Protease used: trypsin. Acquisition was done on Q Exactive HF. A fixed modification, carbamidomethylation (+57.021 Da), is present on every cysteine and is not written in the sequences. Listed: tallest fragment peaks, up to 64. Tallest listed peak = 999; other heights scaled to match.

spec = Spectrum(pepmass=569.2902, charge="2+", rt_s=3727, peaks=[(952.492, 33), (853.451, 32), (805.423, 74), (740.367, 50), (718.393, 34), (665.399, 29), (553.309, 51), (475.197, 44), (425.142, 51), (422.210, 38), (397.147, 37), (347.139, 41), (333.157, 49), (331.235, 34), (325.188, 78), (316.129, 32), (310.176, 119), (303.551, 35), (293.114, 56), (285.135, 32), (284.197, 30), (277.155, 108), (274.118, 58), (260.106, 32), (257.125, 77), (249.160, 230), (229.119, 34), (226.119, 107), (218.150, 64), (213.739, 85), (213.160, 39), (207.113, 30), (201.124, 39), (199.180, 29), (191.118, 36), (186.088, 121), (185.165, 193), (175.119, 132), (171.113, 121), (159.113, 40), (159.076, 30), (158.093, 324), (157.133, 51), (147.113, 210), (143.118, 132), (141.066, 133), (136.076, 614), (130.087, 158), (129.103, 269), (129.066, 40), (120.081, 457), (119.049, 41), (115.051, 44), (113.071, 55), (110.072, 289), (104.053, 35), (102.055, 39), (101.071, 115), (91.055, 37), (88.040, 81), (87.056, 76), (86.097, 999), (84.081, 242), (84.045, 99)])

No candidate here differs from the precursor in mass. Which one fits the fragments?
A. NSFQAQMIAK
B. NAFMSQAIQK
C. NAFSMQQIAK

NAFSMQQIAK, candidate C. Count of matched b and y ions: 3 for A, 5 for B and 8 for C.

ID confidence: 99%
Peak assignments: 147.113 is y(1)+, 218.150 is y(2)+, 331.235 is y(3)+, 718.393 is y(6)+, 805.423 is y(7)+, 952.492 is y(8)+, 186.088 is b(2)+, 333.157 is b(3)+, 129.103 is y(1)-H2O+, 130.087 is y(1)-NH3+, 201.124 is y(2)-NH3+, 316.129 is b(3)-NH3+, 87.056 is a(1)+, 158.093 is a(2)+, 347.139 is int(SMQ), 475.197 is int(SMQQ), 84.045 is immonium Q-NH3, 84.081 is immonium K-NH3, 86.097 is immonium L/I, 101.071 is immonium Q, 104.053 is immonium M, 120.081 is immonium F